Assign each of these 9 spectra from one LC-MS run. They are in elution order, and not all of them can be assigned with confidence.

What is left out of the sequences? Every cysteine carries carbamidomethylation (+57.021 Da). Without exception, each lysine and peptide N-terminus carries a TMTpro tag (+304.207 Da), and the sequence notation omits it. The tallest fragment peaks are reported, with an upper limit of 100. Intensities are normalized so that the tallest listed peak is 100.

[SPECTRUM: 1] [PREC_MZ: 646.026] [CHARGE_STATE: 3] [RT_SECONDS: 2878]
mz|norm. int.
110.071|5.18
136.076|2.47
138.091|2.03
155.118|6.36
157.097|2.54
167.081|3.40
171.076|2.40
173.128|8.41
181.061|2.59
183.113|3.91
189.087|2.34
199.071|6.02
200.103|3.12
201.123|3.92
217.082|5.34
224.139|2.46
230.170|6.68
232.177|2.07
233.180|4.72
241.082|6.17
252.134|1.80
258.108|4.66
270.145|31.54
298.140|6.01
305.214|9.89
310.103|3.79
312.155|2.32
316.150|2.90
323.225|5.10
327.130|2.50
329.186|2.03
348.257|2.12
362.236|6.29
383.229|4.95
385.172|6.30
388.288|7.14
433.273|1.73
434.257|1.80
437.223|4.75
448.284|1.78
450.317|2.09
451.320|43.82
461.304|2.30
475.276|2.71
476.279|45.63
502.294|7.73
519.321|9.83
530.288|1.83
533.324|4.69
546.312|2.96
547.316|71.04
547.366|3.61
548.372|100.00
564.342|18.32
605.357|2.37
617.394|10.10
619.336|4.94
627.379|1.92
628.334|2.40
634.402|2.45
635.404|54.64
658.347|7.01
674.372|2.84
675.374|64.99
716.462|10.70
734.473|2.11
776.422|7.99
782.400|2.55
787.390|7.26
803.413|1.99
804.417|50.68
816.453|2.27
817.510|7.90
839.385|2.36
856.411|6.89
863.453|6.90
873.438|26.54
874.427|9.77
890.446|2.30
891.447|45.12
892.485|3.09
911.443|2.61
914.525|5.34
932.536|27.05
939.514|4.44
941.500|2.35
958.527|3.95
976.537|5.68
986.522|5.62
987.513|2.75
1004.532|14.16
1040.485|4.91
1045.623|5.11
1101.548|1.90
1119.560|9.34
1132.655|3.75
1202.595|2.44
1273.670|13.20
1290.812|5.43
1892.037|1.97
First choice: GNAQESLDT(-18.01)VSPK
Confidence: 90%
Modified residues: dehydration on T9 | Monoisotopic mass: 1935.0559 Da | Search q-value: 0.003 | Measured neutral mass: 1935.056 Da
Identified fragments: 548.372 (y2), 547.316 (b3), 675.374 (b4), 635.404 (y3), 804.417 (b5), 476.279 (b2), 891.447 (b6), 451.320 (y1), 270.145 (internal T(-18.01)VS), 932.536 (y6), 873.438 (b6-H2O), 1004.532 (b7), 716.462 (y4-H2O), 617.394 (y3-H2O), 305.214 (whole tag), 519.321 (a3), 874.427 (b6-NH3), 1119.560 (b8), 173.128 (internal SL-CO), 776.422 (a5), 817.510 (y5), 787.390 (b5-NH3), 658.347 (b4-NH3), 863.453 (a6), 155.118 (internal T(-18.01)V-CO), 385.172 (internal DT(-18.01)VS), 362.236 (b1), 199.071 (internal DT(-18.01)), 298.140 (internal DT(-18.01)V), 976.537 (a7), 986.522 (b7-H2O), 217.082 (internal ES), 914.525 (y6-H2O), 1045.623 (y7), 258.108 (internal QE), 201.123 (internal SL), 183.113 (internal T(-18.01)V), 1132.655 (y8), 200.103 (internal AQ), 316.150 (internal SLD), 987.513 (b7-NH3), 181.061 (internal DT(-18.01)-H2O), 1202.595 (b9), 171.076 (internal DT(-18.01)-CO), 189.087 (internal ES-CO), 312.155 (internal LDT(-18.01)), 734.473 (y4), 1101.548 (b8-H2O), 530.288 (b3-NH3), 252.134 (internal T(-18.01)VS-H2O), 448.284 (a2)

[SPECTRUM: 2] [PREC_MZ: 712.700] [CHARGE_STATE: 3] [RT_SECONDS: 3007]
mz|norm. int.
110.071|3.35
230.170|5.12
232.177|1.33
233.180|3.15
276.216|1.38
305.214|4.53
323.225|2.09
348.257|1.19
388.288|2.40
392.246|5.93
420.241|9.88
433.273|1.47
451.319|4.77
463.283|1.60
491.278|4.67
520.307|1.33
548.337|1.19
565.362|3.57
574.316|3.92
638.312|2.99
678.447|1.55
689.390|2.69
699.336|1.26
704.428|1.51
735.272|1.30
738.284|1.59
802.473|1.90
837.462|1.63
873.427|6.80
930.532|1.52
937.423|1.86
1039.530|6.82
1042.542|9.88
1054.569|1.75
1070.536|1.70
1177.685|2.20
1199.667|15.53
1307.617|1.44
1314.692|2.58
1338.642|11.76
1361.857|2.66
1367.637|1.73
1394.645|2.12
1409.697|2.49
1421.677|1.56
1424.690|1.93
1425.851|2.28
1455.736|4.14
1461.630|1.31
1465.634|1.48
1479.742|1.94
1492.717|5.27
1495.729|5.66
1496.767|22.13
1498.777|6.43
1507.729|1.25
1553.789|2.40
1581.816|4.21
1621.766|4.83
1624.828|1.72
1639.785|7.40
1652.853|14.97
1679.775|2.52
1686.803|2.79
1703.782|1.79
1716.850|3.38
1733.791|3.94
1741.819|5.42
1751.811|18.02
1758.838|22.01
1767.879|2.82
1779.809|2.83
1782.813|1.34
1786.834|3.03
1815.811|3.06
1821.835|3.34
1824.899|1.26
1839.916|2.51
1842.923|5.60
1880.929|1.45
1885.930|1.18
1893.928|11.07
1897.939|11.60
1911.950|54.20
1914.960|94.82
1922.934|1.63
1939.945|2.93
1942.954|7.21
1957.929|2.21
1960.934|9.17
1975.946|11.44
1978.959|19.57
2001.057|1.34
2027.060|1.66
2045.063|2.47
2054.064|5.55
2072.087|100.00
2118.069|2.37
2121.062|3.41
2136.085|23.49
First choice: DAM(+15.99)PSDANLNSINK, carrying a sodium ion in place of a proton (+21.982 Da) at an undetermined site
Confidence: 40%
Measured neutral mass: 2135.078 Da
Identified fragments: 2136.085 (precursor), 1652.853 (y13-CH4SO), 420.241 (b1), 1498.777 (y11), 392.246 (a1), 1621.766 (b13-CH4SO), 451.319 (y1), 491.278 (b2), 305.214 (whole tag), 1581.816 (y12-CH4SO), 574.316 (b3-CH4SO), 565.362 (y2), 1716.850 (y13), 638.312 (b3), 1314.692 (y9), 1177.685 (y8), 1394.645 (b11-CH4SO), 463.283 (a2), 678.447 (y3), 1307.617 (b10-CH4SO), 1507.729 (b12-CH4SO), 548.337 (y2-NH3)

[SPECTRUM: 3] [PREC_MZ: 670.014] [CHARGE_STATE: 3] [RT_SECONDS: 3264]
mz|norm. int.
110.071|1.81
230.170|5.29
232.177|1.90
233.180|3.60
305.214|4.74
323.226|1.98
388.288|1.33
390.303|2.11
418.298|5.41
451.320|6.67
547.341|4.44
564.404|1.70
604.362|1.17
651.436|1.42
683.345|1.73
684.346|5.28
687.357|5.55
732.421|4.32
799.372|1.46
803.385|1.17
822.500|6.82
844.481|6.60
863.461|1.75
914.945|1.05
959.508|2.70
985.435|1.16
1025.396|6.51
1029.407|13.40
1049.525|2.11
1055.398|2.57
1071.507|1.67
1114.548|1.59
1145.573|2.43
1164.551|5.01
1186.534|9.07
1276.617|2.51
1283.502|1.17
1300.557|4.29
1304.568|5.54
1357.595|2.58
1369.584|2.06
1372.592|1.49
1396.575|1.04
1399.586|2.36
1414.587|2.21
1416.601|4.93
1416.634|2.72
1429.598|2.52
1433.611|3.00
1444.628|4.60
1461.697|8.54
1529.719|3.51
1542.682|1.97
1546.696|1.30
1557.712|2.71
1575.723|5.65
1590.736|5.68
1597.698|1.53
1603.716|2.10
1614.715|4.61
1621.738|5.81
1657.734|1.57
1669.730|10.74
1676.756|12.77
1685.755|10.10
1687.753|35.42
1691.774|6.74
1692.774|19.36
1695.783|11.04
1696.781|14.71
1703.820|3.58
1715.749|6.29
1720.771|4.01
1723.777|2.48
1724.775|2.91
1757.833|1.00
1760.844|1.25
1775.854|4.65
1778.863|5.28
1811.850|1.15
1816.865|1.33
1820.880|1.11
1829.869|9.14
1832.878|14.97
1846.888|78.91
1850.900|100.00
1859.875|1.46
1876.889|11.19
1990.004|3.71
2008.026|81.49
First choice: LEGQMGEDGNSIK, carrying a sodium ion in place of a proton (+21.982 Da) at an undetermined site
Confidence: 40%
Measured neutral mass: 2007.020 Da
Identified fragments: 2008.026 (precursor), 1186.534 (b8), 1461.697 (y11), 822.500 (y5), 451.320 (y1), 1590.736 (y12), 418.298 (b1), 305.214 (whole tag), 1444.628 (b11), 547.341 (b2), 732.421 (b4), 1529.719 (a12), 1416.634 (a11), 1557.712 (b12), 959.508 (y6), 1357.595 (b10), 1276.617 (y9), 1145.573 (y8), 390.303 (a1), 1049.525 (b7), 863.461 (b5), 564.404 (y2), 651.436 (y3), 604.362 (b3)

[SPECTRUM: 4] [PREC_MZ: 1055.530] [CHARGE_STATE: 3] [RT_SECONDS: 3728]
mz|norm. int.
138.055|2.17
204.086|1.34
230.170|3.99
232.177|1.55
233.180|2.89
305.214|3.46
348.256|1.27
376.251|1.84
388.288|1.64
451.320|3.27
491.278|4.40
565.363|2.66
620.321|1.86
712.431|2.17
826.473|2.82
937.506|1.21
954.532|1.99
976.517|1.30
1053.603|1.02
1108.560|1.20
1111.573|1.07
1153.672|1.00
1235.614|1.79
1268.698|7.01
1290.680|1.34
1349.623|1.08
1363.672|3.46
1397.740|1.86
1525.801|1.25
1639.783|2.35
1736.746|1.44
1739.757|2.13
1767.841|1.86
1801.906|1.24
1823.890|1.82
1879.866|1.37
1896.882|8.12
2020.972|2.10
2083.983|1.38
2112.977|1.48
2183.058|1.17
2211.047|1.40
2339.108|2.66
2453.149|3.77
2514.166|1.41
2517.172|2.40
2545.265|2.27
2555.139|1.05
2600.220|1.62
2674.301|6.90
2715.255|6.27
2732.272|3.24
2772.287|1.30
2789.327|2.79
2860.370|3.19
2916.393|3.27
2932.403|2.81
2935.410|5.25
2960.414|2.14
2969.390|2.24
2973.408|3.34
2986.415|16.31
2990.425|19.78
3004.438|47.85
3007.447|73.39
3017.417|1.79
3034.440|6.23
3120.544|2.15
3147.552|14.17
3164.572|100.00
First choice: ADETKDEQFEQCVQNFNK, carrying a sodium ion in place of a proton (+21.982 Da) at an undetermined site
Confidence: 90%
Measured neutral mass: 3163.568 Da
Identified fragments: 3164.572 (precursor), 1896.882 (y12), 1268.698 (b6), 2674.301 (y16), 491.278 (b2), 2453.149 (b15), 305.214 (whole tag), 451.320 (y1), 826.473 (y4), 2789.327 (y17), 565.363 (y2), 2339.108 (b14), 1639.783 (y10), 2545.265 (y15), 712.431 (y3), 954.532 (y5), 1397.740 (b7), 1767.841 (y11), 620.321 (b3), 376.251 (b1), 1823.890 (b10), 2600.220 (b16), 2211.047 (b13), 1879.866 (y12-NH3), 2772.287 (y17-NH3), 348.256 (a1), 1525.801 (b8), 937.506 (y5-NH3), 2183.058 (a13), 1053.603 (y6), 1153.672 (b5)

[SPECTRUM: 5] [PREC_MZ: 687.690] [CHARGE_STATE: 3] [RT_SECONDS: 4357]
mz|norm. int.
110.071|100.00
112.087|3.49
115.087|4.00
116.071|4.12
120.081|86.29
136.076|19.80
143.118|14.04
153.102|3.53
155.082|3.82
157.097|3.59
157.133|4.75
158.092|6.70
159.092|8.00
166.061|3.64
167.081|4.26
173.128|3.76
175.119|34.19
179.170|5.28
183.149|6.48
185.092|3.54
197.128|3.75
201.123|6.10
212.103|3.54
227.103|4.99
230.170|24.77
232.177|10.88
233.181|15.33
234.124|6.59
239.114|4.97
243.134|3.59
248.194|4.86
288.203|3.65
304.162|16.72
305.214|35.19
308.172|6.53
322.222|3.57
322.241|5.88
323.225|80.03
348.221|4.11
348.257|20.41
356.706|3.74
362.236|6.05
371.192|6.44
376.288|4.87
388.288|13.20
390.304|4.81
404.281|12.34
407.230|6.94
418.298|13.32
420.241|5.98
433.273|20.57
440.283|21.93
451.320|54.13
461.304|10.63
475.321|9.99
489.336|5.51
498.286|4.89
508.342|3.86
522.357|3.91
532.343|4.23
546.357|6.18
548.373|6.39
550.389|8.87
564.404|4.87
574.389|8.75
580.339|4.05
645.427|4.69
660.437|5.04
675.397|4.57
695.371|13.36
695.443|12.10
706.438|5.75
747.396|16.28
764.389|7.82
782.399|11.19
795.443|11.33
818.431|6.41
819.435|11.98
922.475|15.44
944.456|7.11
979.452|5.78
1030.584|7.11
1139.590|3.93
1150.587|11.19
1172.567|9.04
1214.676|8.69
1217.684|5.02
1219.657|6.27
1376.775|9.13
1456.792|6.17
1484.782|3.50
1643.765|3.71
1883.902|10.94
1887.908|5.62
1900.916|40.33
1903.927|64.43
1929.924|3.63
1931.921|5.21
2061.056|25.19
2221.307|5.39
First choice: IAGVEDIDIQANSAYR with a sodium ion in place of a proton (+21.982 Da); the site is not settled
Confidence: 40%
Measured neutral mass: 2060.048 Da
Identified fragments: 305.214 (whole tag), 175.119 (y1), 2061.056 (precursor), 136.076 (immonium Y), 922.475 (y8), 418.298 (b1), 1172.567 (y10), 158.092 (y1-NH3), 546.357 (b3), 489.336 (b2), 390.304 (a1), 645.427 (b4), 1139.590 (b8), 1643.765 (y15), 112.087 (immonium R-NH3)

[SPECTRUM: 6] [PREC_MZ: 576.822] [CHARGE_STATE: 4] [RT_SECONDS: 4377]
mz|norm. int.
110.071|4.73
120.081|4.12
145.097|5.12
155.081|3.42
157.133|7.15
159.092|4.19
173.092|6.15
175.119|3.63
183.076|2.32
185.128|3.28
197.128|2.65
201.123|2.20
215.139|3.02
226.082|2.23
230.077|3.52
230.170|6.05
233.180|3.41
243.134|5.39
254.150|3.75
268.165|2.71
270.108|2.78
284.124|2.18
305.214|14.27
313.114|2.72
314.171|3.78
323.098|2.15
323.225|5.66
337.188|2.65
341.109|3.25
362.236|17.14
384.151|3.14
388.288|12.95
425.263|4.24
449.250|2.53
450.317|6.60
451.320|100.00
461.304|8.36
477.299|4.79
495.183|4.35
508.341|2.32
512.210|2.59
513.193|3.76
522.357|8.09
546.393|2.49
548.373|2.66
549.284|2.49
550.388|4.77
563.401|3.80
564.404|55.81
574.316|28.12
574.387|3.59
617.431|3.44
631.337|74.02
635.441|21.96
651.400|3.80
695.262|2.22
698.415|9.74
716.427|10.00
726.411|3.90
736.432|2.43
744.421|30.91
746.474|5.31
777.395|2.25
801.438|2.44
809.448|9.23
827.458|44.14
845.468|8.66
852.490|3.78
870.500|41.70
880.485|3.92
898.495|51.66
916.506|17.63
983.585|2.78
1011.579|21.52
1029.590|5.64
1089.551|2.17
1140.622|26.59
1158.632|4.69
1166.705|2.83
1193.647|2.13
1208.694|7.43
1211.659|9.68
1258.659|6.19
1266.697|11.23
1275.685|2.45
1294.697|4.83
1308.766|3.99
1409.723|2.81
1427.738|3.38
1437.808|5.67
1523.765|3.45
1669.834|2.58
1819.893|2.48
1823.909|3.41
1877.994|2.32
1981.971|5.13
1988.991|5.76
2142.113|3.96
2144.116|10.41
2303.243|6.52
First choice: GPDGLT(-18.01)ALEATDNQAIK
Confidence: 55%
Lower-ranked matches: GPDGLTALE(-18.01)ATDNQAIK [30%]
The peaks do not settle the modification site.
Measured neutral mass: 2303.259 Da
Identified fragments, taking the likeliest candidate: 451.320 (y1), 631.337 (b4), 564.404 (y2), 898.495 (b7), 827.458 (b6), 870.500 (a7), 744.421 (b5), 574.316 (b3), 1140.622 (b9), 635.441 (y3), 1011.579 (b8), 362.236 (b1), 305.214 (whole tag), 716.427 (a5), 1211.659 (b10), 809.448 (b6-H2O), 157.133 (internal AL-CO), 173.092 (internal AT), 243.134 (internal LE), 746.474 (y4-NH3), 145.097 (internal AT-CO), 1294.697 (b11-H2O), 880.485 (b7-H2O), 726.411 (b5-H2O), 314.171 (internal ALE), 254.150 (internal GLT(-18.01)), 230.077 (internal DN), 1523.765 (b13-H2O), 617.431 (y3-H2O), 155.081 (internal T(-18.01)A), 1427.738 (b12), 185.128 (internal AL), 215.139 (internal LE-CO), 1409.723 (b12-H2O), 270.108 (internal PDG), 983.585 (a8), 268.165 (internal LT(-18.01)A), 197.128 (internal LT(-18.01)), 1669.834 (b14), 546.393 (y2-H2O), 1275.685 (y9-H2O), 1193.647 (b10-H2O)

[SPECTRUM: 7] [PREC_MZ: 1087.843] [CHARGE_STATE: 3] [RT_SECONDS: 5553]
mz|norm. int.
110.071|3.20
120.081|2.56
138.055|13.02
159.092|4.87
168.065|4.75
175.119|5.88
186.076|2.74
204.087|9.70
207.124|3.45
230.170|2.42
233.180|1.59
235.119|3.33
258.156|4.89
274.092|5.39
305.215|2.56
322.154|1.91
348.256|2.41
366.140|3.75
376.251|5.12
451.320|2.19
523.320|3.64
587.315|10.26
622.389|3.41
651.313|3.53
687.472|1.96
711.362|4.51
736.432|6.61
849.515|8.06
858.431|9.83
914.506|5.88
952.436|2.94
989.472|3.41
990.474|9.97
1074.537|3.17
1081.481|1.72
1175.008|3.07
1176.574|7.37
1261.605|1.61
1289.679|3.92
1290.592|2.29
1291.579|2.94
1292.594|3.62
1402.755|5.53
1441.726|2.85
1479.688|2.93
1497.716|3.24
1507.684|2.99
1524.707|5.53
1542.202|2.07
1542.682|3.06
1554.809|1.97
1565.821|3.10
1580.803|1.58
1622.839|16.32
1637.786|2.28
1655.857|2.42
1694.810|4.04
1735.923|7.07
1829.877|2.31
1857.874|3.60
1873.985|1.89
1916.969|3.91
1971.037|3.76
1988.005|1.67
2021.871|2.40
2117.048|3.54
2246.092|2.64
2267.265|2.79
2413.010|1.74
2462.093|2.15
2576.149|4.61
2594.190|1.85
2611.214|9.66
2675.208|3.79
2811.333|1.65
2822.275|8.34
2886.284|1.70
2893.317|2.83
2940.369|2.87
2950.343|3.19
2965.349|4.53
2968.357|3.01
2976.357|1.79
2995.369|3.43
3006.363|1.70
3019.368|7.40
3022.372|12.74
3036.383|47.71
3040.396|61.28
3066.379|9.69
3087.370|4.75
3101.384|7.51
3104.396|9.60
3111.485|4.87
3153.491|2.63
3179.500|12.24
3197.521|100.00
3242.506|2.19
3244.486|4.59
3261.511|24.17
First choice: AFVNLPTENELTFNAEEYSDISEM(+15.99)R with a sodium ion in place of a proton (+21.982 Da); the site is not settled
Confidence: 40%
Measured neutral mass: 3260.507 Da
Identified fragments: 3261.511 (precursor), 587.315 (y5-CH4SO), 2611.214 (b20), 2822.275 (y24-CH4SO), 849.515 (b5), 736.432 (b4), 175.119 (y1), 376.251 (b1), 258.156 (y2-CH4SO), 2576.149 (y22-CH4SO), 1916.969 (b14), 2675.208 (y23-CH4SO), 523.320 (b2), 2117.048 (b16), 651.313 (y5), 622.389 (b3), 952.436 (y8-CH4SO), 2940.369 (b23), 1441.726 (b10), 2246.092 (b17), 120.081 (immonium F), 305.215 (whole tag), 1655.857 (b12), 348.256 (a1), 2462.093 (y21-CH4SO), 1554.809 (b11), 322.154 (y2), 2594.190 (b20-NH3), 2413.010 (y20), 1081.481 (y9-CH4SO), 2886.284 (y24), 1988.005 (b15), 2811.333 (b22)

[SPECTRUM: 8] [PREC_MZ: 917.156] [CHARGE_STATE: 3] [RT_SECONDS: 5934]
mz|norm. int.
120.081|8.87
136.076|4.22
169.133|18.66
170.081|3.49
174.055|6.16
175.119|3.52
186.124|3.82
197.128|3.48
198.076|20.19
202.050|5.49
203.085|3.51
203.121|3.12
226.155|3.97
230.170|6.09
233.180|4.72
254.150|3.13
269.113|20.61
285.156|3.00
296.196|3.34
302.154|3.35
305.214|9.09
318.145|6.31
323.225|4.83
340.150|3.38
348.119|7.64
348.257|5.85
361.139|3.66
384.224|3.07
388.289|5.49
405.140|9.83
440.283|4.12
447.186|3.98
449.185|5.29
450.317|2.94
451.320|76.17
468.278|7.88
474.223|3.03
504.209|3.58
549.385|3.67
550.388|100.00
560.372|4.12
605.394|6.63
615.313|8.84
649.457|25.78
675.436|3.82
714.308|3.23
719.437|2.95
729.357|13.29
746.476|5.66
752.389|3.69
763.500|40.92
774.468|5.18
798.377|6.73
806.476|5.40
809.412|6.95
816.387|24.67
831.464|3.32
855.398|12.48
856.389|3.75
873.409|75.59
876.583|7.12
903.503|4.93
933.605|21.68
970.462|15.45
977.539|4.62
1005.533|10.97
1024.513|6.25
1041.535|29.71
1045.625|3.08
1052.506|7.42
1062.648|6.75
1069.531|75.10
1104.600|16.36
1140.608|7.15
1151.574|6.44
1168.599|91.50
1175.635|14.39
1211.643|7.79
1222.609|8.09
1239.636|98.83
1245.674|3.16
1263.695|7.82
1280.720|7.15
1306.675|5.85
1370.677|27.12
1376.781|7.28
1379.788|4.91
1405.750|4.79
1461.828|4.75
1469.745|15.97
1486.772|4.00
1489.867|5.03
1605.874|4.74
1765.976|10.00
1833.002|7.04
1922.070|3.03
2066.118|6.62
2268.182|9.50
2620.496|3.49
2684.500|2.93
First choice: YM(+15.99)NSGPVVAMVW(+31.99)EGLNVVK
Confidence: 90%
Modified residues: oxidation on M2 and dioxidation on W12 | Monoisotopic mass: 2748.4476 Da | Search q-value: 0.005 | Measured neutral mass: 2748.446 Da
Identified fragments: 550.388 (y2), 1239.636 (b9), 1168.599 (b8), 451.320 (y1), 873.409 (b5), 1069.531 (b7), 763.500 (y4), 1041.535 (a7), 1370.677 (b10), 649.457 (y3), 816.387 (b4), 933.605 (y6), 169.133 (internal PV-CO), 1104.600 (b8-CH4SO), 1469.745 (b11), 970.462 (b6), 1175.635 (b9-CH4SO), 729.357 (b3), 855.398 (b5-H2O), 1005.533 (b7-CH4SO), 405.140 (internal W(+31.99)EG), 305.214 (whole tag), 615.313 (b2), 1222.609 (b9-NH3), 468.278 (b1), 1263.695 (y8-NH3), 1211.643 (a9), 348.119 (internal W(+31.99)E), 1052.506 (b7-NH3), 1140.608 (a8), 1280.720 (y8), 876.583 (y5), 809.412 (b5-CH4SO), 1062.648 (y7), 798.377 (b4-H2O), 1151.574 (b8-NH3), 318.145 (internal VW(+31.99)), 1306.675 (b10-CH4SO), 746.476 (y4-NH3), 449.185 (internal MVW(+31.99)), 1379.788 (y9), 1405.750 (b11-CH4SO), 136.076 (immonium Y), 440.283 (a1), 447.186 (internal VW(+31.99)E), 856.389 (b5-NH3), 752.389 (b4-CH4SO), 504.209 (internal VW(+31.99)EG), 203.085 (internal AM), 197.128 (internal PV), 302.154 (internal VAM), 296.196 (internal PVV), 254.150 (internal GPV), 1045.625 (y7-NH3), 384.224 (internal GLNV), 285.156 (internal GLN)

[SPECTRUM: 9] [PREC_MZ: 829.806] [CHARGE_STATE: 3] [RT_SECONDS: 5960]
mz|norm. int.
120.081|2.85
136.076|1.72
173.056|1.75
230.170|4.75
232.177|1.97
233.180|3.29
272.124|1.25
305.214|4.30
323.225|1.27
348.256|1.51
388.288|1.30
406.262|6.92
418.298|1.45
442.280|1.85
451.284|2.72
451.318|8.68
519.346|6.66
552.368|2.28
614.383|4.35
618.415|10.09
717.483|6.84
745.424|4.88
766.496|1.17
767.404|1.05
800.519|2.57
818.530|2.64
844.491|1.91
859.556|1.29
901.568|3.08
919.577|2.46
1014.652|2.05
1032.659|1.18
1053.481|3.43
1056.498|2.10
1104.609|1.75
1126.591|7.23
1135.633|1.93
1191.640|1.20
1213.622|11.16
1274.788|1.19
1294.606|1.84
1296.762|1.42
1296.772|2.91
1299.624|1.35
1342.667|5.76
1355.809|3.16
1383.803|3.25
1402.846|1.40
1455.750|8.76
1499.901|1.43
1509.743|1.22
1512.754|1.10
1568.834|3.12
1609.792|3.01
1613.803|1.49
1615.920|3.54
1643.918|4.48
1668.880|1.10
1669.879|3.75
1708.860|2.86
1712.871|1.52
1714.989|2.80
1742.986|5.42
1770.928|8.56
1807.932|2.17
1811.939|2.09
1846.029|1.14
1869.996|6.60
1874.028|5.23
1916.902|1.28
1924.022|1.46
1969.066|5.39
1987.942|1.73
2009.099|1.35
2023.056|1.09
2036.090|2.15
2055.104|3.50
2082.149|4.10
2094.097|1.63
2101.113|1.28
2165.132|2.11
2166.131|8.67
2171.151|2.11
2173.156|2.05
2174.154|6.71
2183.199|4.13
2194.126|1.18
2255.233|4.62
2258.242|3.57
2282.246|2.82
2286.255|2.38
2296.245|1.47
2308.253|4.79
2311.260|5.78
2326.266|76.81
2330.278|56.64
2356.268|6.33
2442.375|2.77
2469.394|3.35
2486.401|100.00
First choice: TIVVTTILESPYVMYK plus a sodium ion in place of a proton (+21.982 Da), site not determined
Confidence: 90%
Measured neutral mass: 2486.396 Da
Identified fragments: 618.415 (b3), 1455.750 (y9), 451.318 (y1), 1770.928 (y12), 406.262 (b1), 717.483 (b4), 519.346 (b2), 1869.996 (y13), 1342.667 (y8), 1742.986 (b13), 1969.066 (y14), 1874.028 (b14), 745.424 (y3), 1643.918 (b12), 614.383 (y2), 305.214 (whole tag), 2082.149 (y15), 1669.879 (y11), 1615.920 (a12), 1383.803 (b10), 1355.809 (a10), 1568.834 (y10), 901.568 (b6-H2O), 1296.772 (b9), 1714.989 (a13), 818.530 (b5), 800.519 (b5-H2O), 919.577 (b6), 1014.652 (b7-H2O), 844.491 (y4), 1104.609 (y6), 136.076 (immonium Y), 1191.640 (y7), 1032.659 (b7), 1846.029 (a14)

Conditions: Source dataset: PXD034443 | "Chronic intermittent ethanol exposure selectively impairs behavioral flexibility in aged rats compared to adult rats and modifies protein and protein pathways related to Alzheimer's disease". This sample is of Rattus norvegicus origin. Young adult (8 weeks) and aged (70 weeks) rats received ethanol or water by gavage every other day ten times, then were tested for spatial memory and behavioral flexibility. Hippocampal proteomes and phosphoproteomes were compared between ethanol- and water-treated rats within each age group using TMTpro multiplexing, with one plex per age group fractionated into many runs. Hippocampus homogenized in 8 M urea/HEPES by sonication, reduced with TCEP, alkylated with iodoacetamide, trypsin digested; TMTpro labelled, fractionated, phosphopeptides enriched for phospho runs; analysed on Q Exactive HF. Sample conditions: material: hippocampus; time: aged (70 weeks old at start); tmt mix: ethanol gavage and water gavage rats; fraction: 19. The digestion used trypsin. Source instrument: Q Exactive HF.